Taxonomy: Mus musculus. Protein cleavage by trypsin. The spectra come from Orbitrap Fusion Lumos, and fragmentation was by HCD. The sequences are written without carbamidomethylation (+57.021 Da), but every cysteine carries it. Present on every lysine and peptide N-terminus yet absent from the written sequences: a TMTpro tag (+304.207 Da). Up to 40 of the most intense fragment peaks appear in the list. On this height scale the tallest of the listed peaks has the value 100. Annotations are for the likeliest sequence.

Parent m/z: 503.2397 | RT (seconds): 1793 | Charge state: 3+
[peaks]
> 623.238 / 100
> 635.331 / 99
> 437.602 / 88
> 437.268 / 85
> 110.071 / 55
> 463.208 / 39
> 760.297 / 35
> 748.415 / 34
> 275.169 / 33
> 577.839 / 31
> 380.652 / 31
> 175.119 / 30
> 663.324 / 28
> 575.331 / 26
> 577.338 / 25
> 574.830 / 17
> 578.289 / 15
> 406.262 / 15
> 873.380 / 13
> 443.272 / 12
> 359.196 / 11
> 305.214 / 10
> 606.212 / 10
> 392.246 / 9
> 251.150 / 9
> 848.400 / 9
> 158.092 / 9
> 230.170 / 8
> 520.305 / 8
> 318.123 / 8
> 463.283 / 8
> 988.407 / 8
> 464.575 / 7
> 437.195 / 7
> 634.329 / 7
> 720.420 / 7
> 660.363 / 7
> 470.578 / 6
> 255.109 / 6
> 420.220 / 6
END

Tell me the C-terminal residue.
It is arginine (R).

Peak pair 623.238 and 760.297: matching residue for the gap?
A gap of 137.059 fits histidine (H), residue mass 137.059.

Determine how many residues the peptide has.
It has 10 residues.

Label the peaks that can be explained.
175.119 -> y1 | 463.208 -> y4 | 623.238 -> y5 | 760.297 -> y6 | 380.652 -> y6 2+ | 873.380 -> y7 | 437.195 -> y7 2+ | 988.407 -> y8 | 392.246 -> b1 | 520.305 -> b2 | 635.331 -> b3 | 748.415 -> b4 | 158.092 -> y1-NH3 | 318.123 -> y2-NH3 | 606.212 -> y5-NH3 | 720.420 -> a4 | 251.150 -> int. LH | 110.071 -> immonium H | 305.214 -> intact tag

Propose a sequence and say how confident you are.
SQDLHCGACR [99%]

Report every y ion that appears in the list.
y1, y4, y5, y6, y7 and y8.